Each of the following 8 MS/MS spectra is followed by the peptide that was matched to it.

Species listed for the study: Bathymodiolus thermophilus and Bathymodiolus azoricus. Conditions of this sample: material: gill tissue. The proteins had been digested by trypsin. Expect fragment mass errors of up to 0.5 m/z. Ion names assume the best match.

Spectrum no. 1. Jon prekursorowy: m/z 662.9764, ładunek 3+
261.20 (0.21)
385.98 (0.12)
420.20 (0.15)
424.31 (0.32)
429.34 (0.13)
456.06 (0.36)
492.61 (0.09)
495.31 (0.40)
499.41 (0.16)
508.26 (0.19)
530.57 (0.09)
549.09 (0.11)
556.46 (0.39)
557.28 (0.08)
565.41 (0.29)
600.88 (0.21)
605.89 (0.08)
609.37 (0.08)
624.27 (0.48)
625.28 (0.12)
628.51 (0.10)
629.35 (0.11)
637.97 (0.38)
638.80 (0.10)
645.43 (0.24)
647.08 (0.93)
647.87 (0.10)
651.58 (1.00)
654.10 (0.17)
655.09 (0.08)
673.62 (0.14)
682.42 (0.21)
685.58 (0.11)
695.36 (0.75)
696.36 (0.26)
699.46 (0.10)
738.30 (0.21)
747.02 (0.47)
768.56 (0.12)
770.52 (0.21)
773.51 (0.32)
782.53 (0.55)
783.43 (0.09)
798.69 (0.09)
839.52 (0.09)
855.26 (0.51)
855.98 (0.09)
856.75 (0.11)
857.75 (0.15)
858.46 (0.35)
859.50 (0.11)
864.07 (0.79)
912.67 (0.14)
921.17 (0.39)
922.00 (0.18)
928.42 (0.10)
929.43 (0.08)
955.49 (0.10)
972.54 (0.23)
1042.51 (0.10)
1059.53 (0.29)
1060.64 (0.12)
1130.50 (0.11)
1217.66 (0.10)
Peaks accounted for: b13 2+ 647.08 | b17 2+ 864.07 | y6 695.36 | b16 2+ 782.53 | y5 624.27 | b15 2+ 747.02 | y4 495.31 | b12-H2O 2+ 556.46 | b18 2+ 921.17 | b13-H2O 2+ 637.97 | y7 858.46 | b16-H2O 2+ 773.51 | y3 424.31 | b12 2+ 565.41 | y9 1059.53 | y6 M+1 696.36 | y8 972.54 | y2 261.20 | b8 770.52 | b14 2+ or b7-NH3 682.42 | b11 2+ 508.26 | b11-H2O 2+ 499.41 | b9-H2O 2+ 420.20 | b9 2+ 429.34 | y5 M+1 625.28 | y9 M+1 1060.64 | b8 2+ 385.98 | y10 1130.50 | b7 699.46 | b10 or y18-H2O 2+ 928.42 | y11 1217.66 | y8-NH3 955.49 | y9-NH3 1042.51 | y9 2+ 530.57 | y11 2+ 609.37
Possible sequences:
1) IRGEGDAASASNYAEAYNK 0.99
Precursor error: -0.3 ppm; Intensity explained: 66%

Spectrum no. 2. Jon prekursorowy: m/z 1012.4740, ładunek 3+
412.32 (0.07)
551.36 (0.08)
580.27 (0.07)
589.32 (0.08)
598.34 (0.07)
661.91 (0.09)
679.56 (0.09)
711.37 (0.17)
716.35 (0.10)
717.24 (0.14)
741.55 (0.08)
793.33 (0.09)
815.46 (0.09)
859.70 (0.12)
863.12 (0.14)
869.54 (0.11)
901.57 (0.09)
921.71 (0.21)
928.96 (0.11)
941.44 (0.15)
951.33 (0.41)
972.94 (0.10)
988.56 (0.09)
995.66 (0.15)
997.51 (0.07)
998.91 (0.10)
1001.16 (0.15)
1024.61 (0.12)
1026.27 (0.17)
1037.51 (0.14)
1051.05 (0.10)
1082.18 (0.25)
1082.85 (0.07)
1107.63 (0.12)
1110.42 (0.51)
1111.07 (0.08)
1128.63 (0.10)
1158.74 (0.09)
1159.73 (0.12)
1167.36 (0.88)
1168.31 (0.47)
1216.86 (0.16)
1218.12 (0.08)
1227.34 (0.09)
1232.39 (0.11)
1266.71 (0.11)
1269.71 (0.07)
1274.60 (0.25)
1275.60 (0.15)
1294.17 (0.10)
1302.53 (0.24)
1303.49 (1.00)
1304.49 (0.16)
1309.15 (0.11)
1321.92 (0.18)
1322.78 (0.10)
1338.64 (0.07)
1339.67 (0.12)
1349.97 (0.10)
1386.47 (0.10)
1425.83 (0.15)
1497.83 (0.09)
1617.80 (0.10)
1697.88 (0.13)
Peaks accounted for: y12-H2O 1303.49 | y22 2+ 1167.36 | y21 2+ 1110.42 | b14 1274.60 | y25 2+ 1302.53 | y27 3+ or b20 2+ 921.71 | y12-H2O M+1 1304.49 | y23 2+ 1216.86 | b14 M+1 1275.60 | y18 2+ 995.66 | b26 2+ 1266.71 | y6 716.35 | b13 2+ 580.27
Possible sequences:
1) SVSSAGDVNGDGLDDLIVGAYQADPDNKDK 0.90
Precursor error: -0.1 ppm; Intensity explained: 39%

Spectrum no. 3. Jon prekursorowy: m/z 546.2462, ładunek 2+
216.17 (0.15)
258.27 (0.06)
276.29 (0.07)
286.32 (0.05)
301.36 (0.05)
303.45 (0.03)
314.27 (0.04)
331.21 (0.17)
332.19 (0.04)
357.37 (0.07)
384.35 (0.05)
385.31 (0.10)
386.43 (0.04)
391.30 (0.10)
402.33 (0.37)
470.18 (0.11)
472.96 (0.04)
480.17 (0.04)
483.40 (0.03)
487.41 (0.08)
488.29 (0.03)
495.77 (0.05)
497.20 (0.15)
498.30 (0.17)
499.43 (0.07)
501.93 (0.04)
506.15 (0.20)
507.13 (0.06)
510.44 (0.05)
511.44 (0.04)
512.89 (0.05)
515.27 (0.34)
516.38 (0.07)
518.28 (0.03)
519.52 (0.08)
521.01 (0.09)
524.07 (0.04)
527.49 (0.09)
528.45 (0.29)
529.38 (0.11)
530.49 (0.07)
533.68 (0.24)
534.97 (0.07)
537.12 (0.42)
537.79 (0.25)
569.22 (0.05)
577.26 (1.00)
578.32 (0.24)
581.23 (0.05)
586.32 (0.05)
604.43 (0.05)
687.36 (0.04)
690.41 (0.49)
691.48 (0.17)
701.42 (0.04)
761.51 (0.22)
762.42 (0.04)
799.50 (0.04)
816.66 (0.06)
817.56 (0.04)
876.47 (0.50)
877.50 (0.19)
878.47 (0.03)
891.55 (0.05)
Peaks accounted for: y5 577.26 | y8 876.47 | y6 690.41 | parent-H2O 2+ 537.12 | b4 402.33 | b5 515.27 | y5 M+1 578.32 | y7 761.51 | y4 506.15 | y8 M+1 877.50 | b3 331.21 | b5-NH3 498.30 | y6 M+1 691.48 | b2 216.17 | y3 391.30 | b4-NH3 385.31 | b5-NH3 M+1 499.43 | y2 276.29 | b5 M+1 516.38 | y4 M+1 507.13 | y9 2+ 495.77 | b6 586.32 | b3-NH3 314.27 | y7 M+1 762.42 | b7 701.42 | b4-NH3 M+1 386.43
Possible sequences:
1) TNDAIADDEK 0.99
Precursor error: -0.0 ppm; Intensity explained: 66%

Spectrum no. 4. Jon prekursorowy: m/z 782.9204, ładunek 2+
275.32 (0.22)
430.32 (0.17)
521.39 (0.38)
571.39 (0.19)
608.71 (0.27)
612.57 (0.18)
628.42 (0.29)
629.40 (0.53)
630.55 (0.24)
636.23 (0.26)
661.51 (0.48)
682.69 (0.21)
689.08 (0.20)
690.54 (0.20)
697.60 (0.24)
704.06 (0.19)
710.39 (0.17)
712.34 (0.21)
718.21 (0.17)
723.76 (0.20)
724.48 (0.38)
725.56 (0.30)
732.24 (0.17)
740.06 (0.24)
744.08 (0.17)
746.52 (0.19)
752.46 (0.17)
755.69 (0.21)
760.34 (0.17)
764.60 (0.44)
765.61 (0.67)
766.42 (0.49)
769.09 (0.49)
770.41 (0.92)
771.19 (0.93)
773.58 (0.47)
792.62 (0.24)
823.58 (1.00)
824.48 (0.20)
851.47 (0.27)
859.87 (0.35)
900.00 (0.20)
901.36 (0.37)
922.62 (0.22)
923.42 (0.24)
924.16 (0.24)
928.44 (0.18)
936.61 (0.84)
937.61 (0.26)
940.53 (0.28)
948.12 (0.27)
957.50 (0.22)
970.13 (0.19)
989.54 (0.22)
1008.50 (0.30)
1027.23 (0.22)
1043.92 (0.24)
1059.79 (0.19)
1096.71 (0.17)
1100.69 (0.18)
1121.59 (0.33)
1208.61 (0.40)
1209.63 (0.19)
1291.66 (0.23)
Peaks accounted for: y8 823.58 | y9 936.61 | b7 629.40 | y13 2+ 661.51 | parent-H2O 2+ 773.58 | y12 1208.61 | b8-H2O 724.48 | y5 521.39 | y11 1121.59 | b10-NH3 940.53 | y9 M+1 937.61 | b7 M+1 630.55 | y3 275.32 | b10 957.50 | y10-H2O 989.54 | y8 M+1 824.48 | y12 M+1 1209.63 | b7-NH3 612.57
Possible sequences:
1) GSVISNAINTSFVGAK 0.99
Precursor error: +0.4 ppm; Intensity explained: 35%

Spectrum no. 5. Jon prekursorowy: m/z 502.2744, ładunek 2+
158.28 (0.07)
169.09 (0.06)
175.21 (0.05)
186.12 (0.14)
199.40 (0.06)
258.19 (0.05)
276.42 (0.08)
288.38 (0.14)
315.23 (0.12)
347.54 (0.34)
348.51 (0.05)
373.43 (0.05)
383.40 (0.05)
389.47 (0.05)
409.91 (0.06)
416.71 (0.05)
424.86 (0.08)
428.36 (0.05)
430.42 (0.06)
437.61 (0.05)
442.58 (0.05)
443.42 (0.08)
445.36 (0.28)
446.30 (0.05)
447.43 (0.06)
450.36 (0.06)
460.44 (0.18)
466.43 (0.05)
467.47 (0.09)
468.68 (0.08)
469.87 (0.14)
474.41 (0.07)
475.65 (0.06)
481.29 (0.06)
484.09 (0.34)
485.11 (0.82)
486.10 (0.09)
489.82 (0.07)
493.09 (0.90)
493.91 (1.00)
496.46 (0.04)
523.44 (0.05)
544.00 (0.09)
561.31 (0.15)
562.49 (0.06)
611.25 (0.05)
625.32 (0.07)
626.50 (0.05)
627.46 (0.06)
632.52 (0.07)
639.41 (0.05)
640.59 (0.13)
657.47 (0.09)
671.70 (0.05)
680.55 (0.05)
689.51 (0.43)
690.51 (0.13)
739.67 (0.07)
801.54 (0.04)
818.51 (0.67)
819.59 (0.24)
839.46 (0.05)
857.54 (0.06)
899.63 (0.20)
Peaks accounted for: parent-H2O 2+ 493.09 | y7 818.51 | y6 689.51 | y8 2+ 445.36 | y7 M+1 819.59 | y4 460.44 | y5 561.31 | b2 186.12 | y6 M+1 690.51 | b3 315.23 | b6 657.47 | y5 M+1 562.49 | y7 2+ 409.91 | b2-NH3 169.09 | b8 857.54 | b8-H2O 839.46 | b6-H2O 639.41 | y7-NH3 801.54
Possible sequences:
1) NAEQTITVK 0.99
Precursor error: -0.3 ppm; Intensity explained: 41%

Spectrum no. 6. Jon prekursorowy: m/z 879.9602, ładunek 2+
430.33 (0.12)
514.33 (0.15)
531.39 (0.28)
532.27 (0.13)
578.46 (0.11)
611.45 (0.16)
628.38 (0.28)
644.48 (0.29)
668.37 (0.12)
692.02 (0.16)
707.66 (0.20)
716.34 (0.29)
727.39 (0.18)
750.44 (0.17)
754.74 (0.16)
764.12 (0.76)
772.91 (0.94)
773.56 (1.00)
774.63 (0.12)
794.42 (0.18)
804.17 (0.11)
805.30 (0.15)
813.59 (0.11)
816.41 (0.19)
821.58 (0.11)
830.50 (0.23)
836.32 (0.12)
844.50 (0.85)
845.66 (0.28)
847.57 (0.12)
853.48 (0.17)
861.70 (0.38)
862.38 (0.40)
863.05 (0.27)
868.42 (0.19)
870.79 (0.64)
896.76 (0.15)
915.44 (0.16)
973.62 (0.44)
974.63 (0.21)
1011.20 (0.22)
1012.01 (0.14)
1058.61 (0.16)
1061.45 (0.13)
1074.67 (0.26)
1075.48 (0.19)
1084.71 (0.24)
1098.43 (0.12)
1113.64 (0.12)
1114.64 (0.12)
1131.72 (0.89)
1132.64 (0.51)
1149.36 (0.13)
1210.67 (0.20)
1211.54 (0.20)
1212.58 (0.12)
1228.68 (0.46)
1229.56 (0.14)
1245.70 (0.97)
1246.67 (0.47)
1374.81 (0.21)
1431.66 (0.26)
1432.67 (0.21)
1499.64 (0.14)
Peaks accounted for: y7 773.56 | y12 1245.70 | y15 2+ 772.91 | y11 1131.72 | y8 844.50 | y15-H2O 2+ 764.12 | parent-H2O 2+ 870.79 | y11 M+1 1132.64 | y12 M+1 1246.67 | b12 1228.68 | y9 973.62 | y6 644.48 | b6 628.38 | y5 531.39 | y8 M+1 845.66 | y10 1074.67 | y14 1431.66 | y16 2+ 830.50 | y13 1374.81 | y9 M+1 974.63 | y14 M+1 1432.67 | b12-H2O 1210.67 | y10 M+1 1075.48 | b9 915.44 | b5 514.33 | b12 M+1 1229.56 | b15 1499.64 | y5 M+1 532.27 | b7-NH3 668.37 | y7 M+1 774.63 | y11-H2O 1113.64 | b11-NH3 1098.43 | y4 430.33
Possible sequences:
1) VDLGENGTEAEITAVIK 0.99
Precursor error: +0.6 ppm; Intensity explained: 69%

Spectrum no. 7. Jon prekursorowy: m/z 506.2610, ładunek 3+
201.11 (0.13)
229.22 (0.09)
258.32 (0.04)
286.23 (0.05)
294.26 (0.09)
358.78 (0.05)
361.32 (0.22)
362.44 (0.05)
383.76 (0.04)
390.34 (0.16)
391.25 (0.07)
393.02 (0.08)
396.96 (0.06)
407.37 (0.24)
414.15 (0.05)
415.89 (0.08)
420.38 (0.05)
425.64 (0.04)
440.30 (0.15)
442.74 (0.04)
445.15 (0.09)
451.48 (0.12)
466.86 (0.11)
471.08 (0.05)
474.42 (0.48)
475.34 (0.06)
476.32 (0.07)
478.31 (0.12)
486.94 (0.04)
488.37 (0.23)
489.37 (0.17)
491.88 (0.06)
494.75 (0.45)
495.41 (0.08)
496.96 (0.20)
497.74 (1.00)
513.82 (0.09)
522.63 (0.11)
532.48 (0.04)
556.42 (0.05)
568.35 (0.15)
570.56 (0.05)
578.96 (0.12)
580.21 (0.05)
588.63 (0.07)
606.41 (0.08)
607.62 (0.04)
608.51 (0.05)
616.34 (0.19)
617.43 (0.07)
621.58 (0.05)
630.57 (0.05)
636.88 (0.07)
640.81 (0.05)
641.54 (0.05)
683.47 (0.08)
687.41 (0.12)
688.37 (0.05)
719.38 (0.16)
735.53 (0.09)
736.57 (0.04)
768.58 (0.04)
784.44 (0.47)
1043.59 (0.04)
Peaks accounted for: y4 474.42 | y3 361.32 | b5 or y11 2+ 616.34 | b10 2+ 578.96 | b6 687.41 | y8 2+ 451.48 | b9 2+ 522.63 | y7 2+ 415.89 | y4 M+1 475.34 | b2 286.23 | y3 M+1 362.44 | b3 414.15 | b6 M+1 688.37 | y6 2+ 358.78 | b9 1043.59 | a2 258.32 | y9 2+ 486.94
Possible sequences:
1) WVQMAANNQLSVR 0.99
Precursor error: -0.3 ppm; Intensity explained: 25%

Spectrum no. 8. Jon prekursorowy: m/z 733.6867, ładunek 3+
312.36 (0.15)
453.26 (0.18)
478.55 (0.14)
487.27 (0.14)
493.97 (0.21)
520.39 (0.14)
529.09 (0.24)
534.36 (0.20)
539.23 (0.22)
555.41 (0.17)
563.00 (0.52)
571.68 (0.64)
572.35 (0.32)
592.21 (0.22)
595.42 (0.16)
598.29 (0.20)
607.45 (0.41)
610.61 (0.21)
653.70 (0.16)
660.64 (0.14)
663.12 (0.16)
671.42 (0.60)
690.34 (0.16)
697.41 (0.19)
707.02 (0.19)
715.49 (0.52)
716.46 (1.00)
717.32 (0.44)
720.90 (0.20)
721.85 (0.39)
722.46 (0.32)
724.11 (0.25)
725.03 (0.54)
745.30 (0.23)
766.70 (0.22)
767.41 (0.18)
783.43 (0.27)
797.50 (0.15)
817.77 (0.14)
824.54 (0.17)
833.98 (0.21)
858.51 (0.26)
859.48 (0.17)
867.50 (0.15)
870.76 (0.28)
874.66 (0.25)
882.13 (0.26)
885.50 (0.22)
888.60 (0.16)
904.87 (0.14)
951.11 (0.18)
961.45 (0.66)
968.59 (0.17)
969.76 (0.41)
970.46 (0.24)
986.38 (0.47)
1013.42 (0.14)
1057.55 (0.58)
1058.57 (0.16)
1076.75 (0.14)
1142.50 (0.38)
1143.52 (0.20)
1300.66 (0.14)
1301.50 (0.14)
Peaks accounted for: b13 2+ 716.46 | y9 2+ 571.68 | y11 2+ 671.42 | b10 1057.55 | b9 986.38 | y17 2+ 969.76 | y10 2+ 607.45 | y9 1142.50 | b8 858.51 | b16 2+ 874.66 | b10 2+ 529.09 | b7 745.30 | y4 539.23 | b14 2+ 766.70 | b9 2+ 493.97 | b5 534.36 | y9 M+1 1143.52 | b8 M+1 859.48 | b10 M+1 1058.57 | b18 2+ 1013.42 | b10-H2O 2+ 520.39
Possible sequences:
1) FLSADPNIQAPYNTQSYNR 0.90
Precursor error: -0.4 ppm; Intensity explained: 41%